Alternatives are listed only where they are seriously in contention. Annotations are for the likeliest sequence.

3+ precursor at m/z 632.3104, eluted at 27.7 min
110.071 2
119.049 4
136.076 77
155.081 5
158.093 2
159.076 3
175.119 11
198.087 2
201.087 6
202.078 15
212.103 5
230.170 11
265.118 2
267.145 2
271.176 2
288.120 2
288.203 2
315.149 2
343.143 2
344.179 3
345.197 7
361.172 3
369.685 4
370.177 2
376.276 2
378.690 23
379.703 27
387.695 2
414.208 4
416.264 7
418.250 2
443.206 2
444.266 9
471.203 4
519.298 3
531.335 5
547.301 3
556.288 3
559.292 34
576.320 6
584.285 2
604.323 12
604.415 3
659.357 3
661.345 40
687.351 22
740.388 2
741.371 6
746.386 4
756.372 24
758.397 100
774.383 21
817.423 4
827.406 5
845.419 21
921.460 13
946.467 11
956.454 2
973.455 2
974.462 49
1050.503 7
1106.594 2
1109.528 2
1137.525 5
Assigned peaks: 175.119 = y1 +R, 288.203 = y2 +L, 416.264 = y4 +GA, 547.301 = y5 +M, 604.323 = y6 +G, 661.345 = y7 +G, 758.397 = y8 +P, 379.703 = y8^2, 921.460 = y9 +Y, 1050.503 = y10 +E, 345.197 = b1 +[TMT6plex]-D, 444.266 = b2 +V, 559.292 = b3 +D, 687.351 = b4 +Q, 774.383 = b5 +S, 845.419 = b6 +A, 974.462 = b7 +E, 1137.525 = b8 +Y, 158.093 = y1-NH3, 271.176 = y2-NH3, 741.371 = y8-NH3, 756.372 = b5-H2O, 827.406 = b6-H2O, 956.454 = b7-H2O, 659.357 = a4, 746.386 = a5, 817.423 = a6, 946.467 = a7, 1109.528 = a8, 155.081 = int(PG), 159.076 = int(SA), 201.087 = int(AE), 212.103 = int(PGG), 288.120 = int(SAE), 343.143 = int(PGGM), 471.203 = int(PGGMGA), 136.076 = imm. Y, 230.170 = tag ion
Peptide call: [TMT6plex]-DVDQSAEYPGGMGALR (0.99)
Modifications: a TMT 6/10/11-plex tag on the N-terminus
Elemental formula: C77[13C]4H128N21[15N]O28S
Precursor neutral mass: 1893.909 Da

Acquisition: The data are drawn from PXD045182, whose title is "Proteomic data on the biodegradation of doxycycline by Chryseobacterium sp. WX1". Organism: Chryseobacterium sp. P567. Recorded for this sample: strain: WX1; material: cells; time: 24 h; medium: doxycycline degradation medium. Proteolytic enzyme: trypsin. MS/MS on Orbitrap Exploris 480, fragmentation by HCD.